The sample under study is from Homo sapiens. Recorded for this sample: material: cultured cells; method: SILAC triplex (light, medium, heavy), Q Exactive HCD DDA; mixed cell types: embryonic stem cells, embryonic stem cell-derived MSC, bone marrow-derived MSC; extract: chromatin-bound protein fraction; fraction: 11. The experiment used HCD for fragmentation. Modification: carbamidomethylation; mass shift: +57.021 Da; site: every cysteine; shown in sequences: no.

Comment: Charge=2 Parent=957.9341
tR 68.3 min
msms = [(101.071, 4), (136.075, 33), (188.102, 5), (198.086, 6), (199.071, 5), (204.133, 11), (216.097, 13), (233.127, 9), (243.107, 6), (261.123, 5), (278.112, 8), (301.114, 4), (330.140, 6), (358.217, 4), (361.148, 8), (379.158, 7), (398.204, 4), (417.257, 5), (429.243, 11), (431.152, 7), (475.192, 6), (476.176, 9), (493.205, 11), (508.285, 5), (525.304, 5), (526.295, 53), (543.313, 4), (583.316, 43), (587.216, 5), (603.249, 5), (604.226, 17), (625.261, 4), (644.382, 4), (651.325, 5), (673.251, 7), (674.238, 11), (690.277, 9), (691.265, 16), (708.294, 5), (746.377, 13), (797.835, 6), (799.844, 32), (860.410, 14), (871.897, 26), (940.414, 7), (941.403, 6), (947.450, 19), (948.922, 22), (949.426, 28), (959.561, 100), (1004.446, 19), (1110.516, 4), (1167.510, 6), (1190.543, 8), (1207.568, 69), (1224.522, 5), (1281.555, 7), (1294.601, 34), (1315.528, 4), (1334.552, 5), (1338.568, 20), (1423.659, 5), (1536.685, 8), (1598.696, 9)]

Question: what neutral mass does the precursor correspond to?
Taking the proton mass 1.00728 off the m/z and then multiplying by 2 gives 1913.854 Da.

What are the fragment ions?
y2 +GK: 204.133
y4 +PQ: 429.243
y5 +P: 526.295
y6 +G: 583.316
y7 +Y: 746.377
y9 +SN: 947.450
y10 +Y: 1110.516
y11 +P: 1207.568
y12 +S: 1294.601
y14 +NQ: 1536.685
b2 +QS: 216.097
b3 +Y: 379.158
b4 +N: 493.205
b6 +QS: 708.294
y11-NH3: 1190.543
b2-H2O: 198.086
b2-NH3: 199.071
b3-H2O: 361.148
b4-H2O: 475.192
b4-NH3: 476.176
b5-H2O: 603.249
b5-NH3: 604.226
b6-H2O: 690.277
b6-NH3: 691.265
b11-NH3: 1315.528
a1: 101.071
a2: 188.102
parent-H2O²⁺: 948.922
parent-NH3²⁺: 949.426
int. PY-CO: 233.127
int. NQ: 243.107
int. PY: 261.123
int. YN: 278.112
int. NQS: 330.140
int. PYSNY: 625.261
imm. Y: 136.075

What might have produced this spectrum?
QSYNQSPYSNYGPPQGK (prob. 99%)

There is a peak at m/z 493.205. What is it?
That peak, m/z 493.205, is b4: the first 4 residues (QSYN), charge 1+.

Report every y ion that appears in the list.
y2, y4, y5, y6, y7, y9, y10, y11, y12 and y14.